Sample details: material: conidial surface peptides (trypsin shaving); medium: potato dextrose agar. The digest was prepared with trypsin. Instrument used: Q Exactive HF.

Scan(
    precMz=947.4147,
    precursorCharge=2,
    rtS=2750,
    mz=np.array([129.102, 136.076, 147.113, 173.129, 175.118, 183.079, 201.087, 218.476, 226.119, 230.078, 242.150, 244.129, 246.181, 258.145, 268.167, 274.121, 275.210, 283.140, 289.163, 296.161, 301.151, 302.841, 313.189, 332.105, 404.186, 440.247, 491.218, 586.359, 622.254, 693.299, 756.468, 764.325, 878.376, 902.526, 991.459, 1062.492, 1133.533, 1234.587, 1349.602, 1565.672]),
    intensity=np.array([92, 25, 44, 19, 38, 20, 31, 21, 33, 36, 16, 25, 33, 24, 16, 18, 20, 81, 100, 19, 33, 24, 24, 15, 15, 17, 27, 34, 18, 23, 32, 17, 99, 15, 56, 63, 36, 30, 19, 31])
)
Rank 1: GDGVTDDTAAINAAMSDGGR (99%)
Intensity explained: 54%
Backbone bonds with an ion: 15 of 19
Residues whose order the peaks leave open: G1-G3, T5-D6
Annotation: {"175.118": "y1", "289.163": "y3", "404.186": "y4", "491.218": "y5", "622.254": "y6", "693.299": "y7", "764.325": "y8", "878.376": "y9", "991.459": "y10", "1062.492": "y11", "1133.533": "y12", "1234.587": "y13", "1349.602": "y14", "1565.672": "y16", "230.078": "b3", "226.119": "int. TAA-H2O", "244.129": "int. TAA", "258.145": "int. GVT", "274.121": "int. AAM", "332.105": "int. TDD"}